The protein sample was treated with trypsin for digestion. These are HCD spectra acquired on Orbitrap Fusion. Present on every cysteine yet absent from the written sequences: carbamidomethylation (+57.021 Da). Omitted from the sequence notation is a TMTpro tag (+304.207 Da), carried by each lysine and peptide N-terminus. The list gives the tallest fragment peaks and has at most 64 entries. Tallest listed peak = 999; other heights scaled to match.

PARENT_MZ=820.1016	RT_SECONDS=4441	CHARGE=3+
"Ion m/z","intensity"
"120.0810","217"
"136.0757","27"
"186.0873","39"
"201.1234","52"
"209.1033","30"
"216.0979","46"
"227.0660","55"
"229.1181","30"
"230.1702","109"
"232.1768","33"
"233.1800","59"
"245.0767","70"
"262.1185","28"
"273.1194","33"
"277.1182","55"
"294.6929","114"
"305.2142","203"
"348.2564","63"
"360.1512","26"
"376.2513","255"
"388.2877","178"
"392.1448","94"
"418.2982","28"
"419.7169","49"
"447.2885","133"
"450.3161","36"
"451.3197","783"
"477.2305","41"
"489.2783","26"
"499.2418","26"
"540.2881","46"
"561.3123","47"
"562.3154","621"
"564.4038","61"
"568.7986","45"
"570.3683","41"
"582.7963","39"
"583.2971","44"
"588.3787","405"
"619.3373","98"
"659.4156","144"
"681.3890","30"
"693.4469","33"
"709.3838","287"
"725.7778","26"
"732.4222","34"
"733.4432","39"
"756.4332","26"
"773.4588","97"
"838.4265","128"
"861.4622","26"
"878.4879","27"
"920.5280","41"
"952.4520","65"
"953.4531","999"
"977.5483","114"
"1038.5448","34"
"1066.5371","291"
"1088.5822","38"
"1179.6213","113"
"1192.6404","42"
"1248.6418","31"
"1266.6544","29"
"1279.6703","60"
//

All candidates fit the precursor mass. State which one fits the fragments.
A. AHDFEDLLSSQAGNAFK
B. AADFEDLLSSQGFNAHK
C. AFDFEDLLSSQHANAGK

B fits best. Per candidate, the matched b and y ions number 3 for A, 19 for B and 2 for C.

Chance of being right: 99%
Explained peaks: imm(F) 120.0810 | internal QG 186.0873 | internal LS 201.1234 | internal AH 209.1033 | internal SQ 216.0979 | internal ED-18 227.0660 | internal DL 229.1181 | internal ED 245.0767 | internal FN 262.1185 | internal SQG 273.1194 | internal FE 277.1182 | y2(2+) 294.6929 | intact tag 305.2142 | a1 348.2564 | internal SSQG 360.1512 | b1 376.2513 | internal DFE 392.1448 | b2 447.2885 | y1 451.3197 | y6(2+) 489.2783 | b3 562.3154 | y2-18 570.3683 | y2 588.3787 | y3 659.4156 | a4 681.3890 | b4 709.3838 | y4-17 756.4332 | y4 773.4588 | b5 838.4265 | y5 920.5280 | b6 953.4531 | y6 977.5483 | a7 1038.5448 | b7 1066.5371 | y7-17 1088.5822 | b8 1179.6213 | y8 1192.6404 | b9-18 1248.6418 | b9 1266.6544 | y9 1279.6703